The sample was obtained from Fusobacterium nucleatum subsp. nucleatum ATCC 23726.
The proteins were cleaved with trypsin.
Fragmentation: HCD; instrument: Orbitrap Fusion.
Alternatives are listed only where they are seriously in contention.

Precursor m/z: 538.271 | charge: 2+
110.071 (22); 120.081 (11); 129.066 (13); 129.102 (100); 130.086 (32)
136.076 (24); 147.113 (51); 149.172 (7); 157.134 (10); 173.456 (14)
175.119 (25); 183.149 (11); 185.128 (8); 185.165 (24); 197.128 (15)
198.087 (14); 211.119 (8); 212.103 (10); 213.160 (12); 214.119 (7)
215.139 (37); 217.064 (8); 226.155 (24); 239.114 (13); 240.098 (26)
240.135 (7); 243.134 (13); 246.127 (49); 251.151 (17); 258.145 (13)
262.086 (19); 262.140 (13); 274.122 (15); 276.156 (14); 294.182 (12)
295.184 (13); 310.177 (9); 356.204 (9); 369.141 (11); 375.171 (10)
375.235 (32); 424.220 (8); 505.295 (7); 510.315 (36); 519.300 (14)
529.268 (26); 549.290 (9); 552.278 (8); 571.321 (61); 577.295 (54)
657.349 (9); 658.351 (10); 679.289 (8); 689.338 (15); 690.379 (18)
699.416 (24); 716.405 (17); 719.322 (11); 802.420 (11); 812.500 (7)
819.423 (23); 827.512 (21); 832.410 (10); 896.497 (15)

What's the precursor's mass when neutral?
1074.527 Da, where the mass equals 2 times (m/z − 1.00728).

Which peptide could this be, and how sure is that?
- QQEISDISR (99%)

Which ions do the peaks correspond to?
- 175.119: y1
- 239.114: b2-H2O
- 240.098: b2-NH3
- 369.141: b3-NH3
- 375.235: y3
- 529.268: prec-H2O^2
- 577.295: y5
- 690.379: y6
- 819.423: y7

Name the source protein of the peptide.
Replicative DNA helicase (dnaB, D5RCV0), residues 336 to 344.

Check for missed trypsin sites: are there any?
Count: 0.

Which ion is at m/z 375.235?
Ion y3 is the peak at m/z 375.235: the last 3 residues (ISR), charge 1+.